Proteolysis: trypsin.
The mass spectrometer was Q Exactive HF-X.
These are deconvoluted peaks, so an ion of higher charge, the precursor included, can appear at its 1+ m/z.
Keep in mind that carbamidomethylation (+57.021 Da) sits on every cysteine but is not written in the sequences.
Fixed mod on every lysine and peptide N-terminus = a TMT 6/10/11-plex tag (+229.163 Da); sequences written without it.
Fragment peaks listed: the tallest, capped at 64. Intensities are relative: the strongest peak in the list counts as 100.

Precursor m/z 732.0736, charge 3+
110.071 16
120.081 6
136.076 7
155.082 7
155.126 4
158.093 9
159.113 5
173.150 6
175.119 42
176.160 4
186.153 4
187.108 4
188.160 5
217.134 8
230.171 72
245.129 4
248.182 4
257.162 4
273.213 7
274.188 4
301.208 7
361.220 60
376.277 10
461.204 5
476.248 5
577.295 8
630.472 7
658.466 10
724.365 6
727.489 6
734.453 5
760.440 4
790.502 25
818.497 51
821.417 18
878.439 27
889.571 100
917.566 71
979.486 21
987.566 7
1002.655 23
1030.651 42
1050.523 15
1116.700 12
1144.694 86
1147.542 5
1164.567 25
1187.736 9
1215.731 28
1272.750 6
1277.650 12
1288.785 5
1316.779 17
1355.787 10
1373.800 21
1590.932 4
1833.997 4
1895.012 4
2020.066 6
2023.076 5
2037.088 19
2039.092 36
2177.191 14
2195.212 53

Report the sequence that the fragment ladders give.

A neutral mass of 2193.199 Da follows from the precursor at m/z 732.0736 with charge 3+.

Here is the y series, read from the C-terminus and starting from water plus a proton (19.018):
y1 175.119: +156.101 = R
y2 274.188: +99.069 = V
y3 361.220: +87.032 = S
y4 476.248: +115.028 = D
y5 577.295: +101.047 = T
y6 724.365: +147.070 = F
y7 821.417: +97.052 = P
y8 878.439: +57.022 = G
y9 979.486: +101.047 = T
y10 1050.523: +71.037 = A
y11 1164.567: +114.044 = N
y12 1277.650: +113.083 = L/I
From the last y ion to the intact peptide (MH+): 916.56 = a gap (residues unknown)

b series from the N-terminal end, starting value H+ (1.007):
b1 301.208: +300.201 = A with the terminal +229.16
b2 658.466: +357.258 = K(+229.16)
b3 818.497: +160.031 = C(+57.02)
b4 917.566: +99.069 = V
b5 1030.651: +113.085 = L/I
b6 1144.694: +114.043 = N
b7 1215.731: +71.037 = A
b8 1316.779: +101.048 = T
b9 1373.800: +57.021 = G
b? 1833.997: +460.197 = a gap (residues unknown)
From the last b ion to the whole peptide (MH+, less water): 342.20 = perhaps R + W (order unknown)

matched_peptide = AKCVINATGPFTDSVR; calculated_mass = 2193.198 Da. These steps cannot tell L from I.

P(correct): 0.99
Assigned peaks:
| m/z | ion |
|---|---|
| 120.081 | F immonium |
| 155.082 | int GP |
| 158.093 | y1-NH3 |
| 159.113 | int SV-CO |
| 175.119 | y1 |
| 187.108 | int SV |
| 217.134 | int PF-CO |
| 230.171 | intact tag |
| 245.129 | int PF |
| 257.162 | y2-NH3 |
| 273.213 | a1 |
| 274.188 | y2 |
| 301.208 | b1 |
| 361.220 | y3 |
| 461.204 | int PFTD |
| 476.248 | y4 |
| 577.295 | y5 |
| 630.472 | a2 |
| 658.466 | b2 |
| 724.365 | y6 |
| 790.502 | a3 |
| 818.497 | b3 |
| 821.417 | y7 |
| 878.439 | y8 |
| 889.571 | a4 |
| 917.566 | b4 |
| 979.486 | y9 |
| 1002.655 | a5 |
| 1030.651 | b5 |
| 1050.523 | y10 |
| 1116.700 | a6 |
| 1144.694 | b6 |
| 1147.542 | y11-NH3 |
| 1164.567 | y11 |
| 1187.736 | a7 |
| 1215.731 | b7 |
| 1277.650 | y12 |
| 1288.785 | a8 |
| 1316.779 | b8 |
| 1355.787 | b9-H2O |
| 1373.800 | b9 |
| 1833.997 | b13 |